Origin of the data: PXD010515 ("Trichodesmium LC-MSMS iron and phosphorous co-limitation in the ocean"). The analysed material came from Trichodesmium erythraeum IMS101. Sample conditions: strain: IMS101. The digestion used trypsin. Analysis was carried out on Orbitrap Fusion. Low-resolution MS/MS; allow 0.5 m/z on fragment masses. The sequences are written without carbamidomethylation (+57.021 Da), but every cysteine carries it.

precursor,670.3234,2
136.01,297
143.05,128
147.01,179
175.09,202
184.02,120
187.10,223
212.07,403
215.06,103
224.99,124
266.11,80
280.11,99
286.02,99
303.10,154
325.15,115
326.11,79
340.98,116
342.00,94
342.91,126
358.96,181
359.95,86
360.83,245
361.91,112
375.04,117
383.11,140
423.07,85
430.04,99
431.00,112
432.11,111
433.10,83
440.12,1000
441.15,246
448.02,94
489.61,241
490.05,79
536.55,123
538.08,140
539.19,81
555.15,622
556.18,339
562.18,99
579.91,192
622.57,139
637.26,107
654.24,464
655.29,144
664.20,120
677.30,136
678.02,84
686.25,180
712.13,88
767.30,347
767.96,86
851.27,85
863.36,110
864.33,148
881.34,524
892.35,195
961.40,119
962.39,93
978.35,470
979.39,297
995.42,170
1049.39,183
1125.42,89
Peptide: (-17.03)-QSYPNLVDHQR, probability 99%
Explained intensity: 51%
Cleavages seen: 8 of 10
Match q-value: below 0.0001
Species: Trichodesmium erythraeum
Measured neutral mass: 1338.632 Da
Stretches of unproven order: Q1-Y3
Annotated peaks:
  175.09 y1+
  303.10 y2+
  440.12 y3+
  555.15 y4+
  654.24 y5+
  767.30 y6+
  881.34 y7+
  978.35 y8+
  489.61 y8++
  686.25 b6+
  286.02 y2-NH3+
  423.07 y3-NH3+
  863.36 y7-H2O+
  864.33 y7-NH3+
  961.40 y8-NH3+
  431.00 a4+
  136.01 Imm-Y
  441.15 y3+ M+1
  655.29 y5+ M+1
  962.39 y8-NH3+ M+1
  979.39 y8+ M+1